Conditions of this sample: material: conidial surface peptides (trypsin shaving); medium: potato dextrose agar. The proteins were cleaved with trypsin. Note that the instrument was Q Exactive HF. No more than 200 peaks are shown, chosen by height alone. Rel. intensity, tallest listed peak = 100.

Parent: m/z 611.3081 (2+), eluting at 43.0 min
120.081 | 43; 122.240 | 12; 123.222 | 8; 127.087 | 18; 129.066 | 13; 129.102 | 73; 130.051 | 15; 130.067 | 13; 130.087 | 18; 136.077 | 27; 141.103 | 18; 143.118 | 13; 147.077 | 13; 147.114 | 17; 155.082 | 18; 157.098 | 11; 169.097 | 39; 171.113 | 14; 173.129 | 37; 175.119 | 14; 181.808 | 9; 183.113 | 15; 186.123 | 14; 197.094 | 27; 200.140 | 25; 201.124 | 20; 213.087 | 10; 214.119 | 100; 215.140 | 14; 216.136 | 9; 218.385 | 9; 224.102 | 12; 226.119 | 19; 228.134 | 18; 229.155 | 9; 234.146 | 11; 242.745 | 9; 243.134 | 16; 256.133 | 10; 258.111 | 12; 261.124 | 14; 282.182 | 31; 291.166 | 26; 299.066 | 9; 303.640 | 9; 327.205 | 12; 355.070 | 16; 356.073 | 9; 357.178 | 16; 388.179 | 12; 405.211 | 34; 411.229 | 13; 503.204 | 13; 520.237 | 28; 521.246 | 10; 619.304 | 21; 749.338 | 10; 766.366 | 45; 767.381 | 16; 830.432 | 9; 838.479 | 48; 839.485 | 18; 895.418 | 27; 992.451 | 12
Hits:
* VNLEFVDNGSK - 99%
Chemical formula: C53H84N14O19
Mass error: -1.7 ppm
Matched intensity: 44%
Bonds covered: 9 of 10
Observed mass: 1220.602 Da
Assigned peaks:
b2 214.119
y1-H2O 129.102
y7 766.366
immonium F 120.081
y4 405.211
y5 520.237
b2-NH3 197.094
y8 895.418
y3 291.166
y6 619.304
y1-NH3 130.087
y1 147.114
internal NLE 357.178
a2 186.123
y5-NH3 503.204
y4-NH3 388.179
b3 327.205
y2 234.146
y7-NH3 749.338
y2-H2O 216.136